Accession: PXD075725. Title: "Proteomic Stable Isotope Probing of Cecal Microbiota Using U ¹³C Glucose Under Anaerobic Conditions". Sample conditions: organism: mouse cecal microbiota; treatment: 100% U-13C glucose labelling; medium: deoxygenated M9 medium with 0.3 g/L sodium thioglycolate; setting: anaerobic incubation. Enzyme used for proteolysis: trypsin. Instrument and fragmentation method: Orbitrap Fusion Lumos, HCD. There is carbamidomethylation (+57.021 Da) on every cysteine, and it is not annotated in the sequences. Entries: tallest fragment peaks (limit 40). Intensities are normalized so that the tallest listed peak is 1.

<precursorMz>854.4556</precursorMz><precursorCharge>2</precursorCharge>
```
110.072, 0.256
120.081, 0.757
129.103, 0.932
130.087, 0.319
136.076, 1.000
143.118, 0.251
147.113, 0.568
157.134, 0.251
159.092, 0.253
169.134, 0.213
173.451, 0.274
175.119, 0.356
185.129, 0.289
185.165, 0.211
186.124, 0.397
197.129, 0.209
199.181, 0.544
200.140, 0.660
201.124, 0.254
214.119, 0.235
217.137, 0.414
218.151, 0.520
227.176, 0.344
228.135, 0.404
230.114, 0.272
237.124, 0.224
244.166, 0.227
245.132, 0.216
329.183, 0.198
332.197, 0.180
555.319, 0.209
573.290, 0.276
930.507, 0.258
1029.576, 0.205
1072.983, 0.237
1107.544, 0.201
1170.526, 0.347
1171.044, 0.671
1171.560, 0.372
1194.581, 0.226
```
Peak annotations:
y1+ 147.11
y2+ 218.15
b2+ 227.18
b8+ 930.51
b9+ 1029.58
y1-H2O+ 129.10
y1-NH3+ 130.09
y2-H2O+ 200.14
y2-NH3+ 201.12
y3-H2O+ 329.18
a2+ 199.18
immonium F 120.08
Plausible peptides: {"IIGRDFVEVFNAEAK": "fairly confident"}
Mods: none
Theoretical neutral mass: 1706.8992 Da
Precursor mass error: -1.5 ppm
Cleavages seen: 5 of 14
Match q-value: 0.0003
Order taken from the database: G3-E8, F10-E13